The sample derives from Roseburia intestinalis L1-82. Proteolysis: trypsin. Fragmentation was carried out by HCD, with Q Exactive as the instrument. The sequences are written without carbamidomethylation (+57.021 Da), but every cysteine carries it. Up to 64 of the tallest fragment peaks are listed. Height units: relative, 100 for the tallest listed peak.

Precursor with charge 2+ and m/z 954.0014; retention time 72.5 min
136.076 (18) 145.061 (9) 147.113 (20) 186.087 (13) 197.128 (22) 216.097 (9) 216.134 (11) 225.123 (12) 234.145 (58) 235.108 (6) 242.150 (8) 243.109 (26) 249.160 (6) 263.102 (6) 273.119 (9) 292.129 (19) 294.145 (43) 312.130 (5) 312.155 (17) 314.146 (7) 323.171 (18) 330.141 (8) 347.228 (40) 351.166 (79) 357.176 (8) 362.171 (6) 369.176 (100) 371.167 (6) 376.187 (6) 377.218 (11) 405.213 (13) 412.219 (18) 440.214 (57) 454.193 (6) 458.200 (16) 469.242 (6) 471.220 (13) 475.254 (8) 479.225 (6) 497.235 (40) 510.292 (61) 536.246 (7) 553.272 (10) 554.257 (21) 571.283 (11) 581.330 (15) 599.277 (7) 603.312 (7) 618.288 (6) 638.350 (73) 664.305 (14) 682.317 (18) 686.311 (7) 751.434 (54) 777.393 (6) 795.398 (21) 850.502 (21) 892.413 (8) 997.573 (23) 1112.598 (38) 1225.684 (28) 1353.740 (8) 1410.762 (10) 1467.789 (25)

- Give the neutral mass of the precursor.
  1905.988 Da [(m/z − 1.00728) × 2].

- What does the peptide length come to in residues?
  19 residues long.

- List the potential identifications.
  - [Gln->pyro-Glu]-QISGAGGQLDFVLGAYLSK	0.99

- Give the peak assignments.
  147.11 y1, 234.15 y2, 347.23 y3, 510.29 y4, 581.33 y5, 638.35 y6, 751.43 y7, 850.50 y8, 997.57 y9, 1112.60 y10, 1225.68 y11, 1353.74 y12, 1410.76 y13, 1467.79 y14, 225.12 b2, 312.16 b3, 369.18 b4, 440.21 b5, 497.24 b6, 554.26 b7, 682.32 b8, 795.40 b9, 216.13 y2-H2O, 294.15 b3-H2O, 351.17 b4-H2O, 479.23 b6-H2O, 536.25 b7-H2O, 664.31 b8-H2O, 777.39 b9-H2O, 892.41 b10-H2O, 197.13 a2, 412.22 a5, 469.24 a6, 145.06 SG internal, 186.09 GQ internal, 216.10 SGA internal, 235.11 AY internal, 242.15 QL internal, 243.11 GGQ internal, 263.10 DF internal, 273.12 SGAG internal, 292.13 GAY internal, 314.15 AGGQ internal, 357.18 QLD internal, 362.17 DFV internal, 376.19 LDF internal, 405.21 LGAY internal, 475.25 LDFV internal, 136.08 immonium Y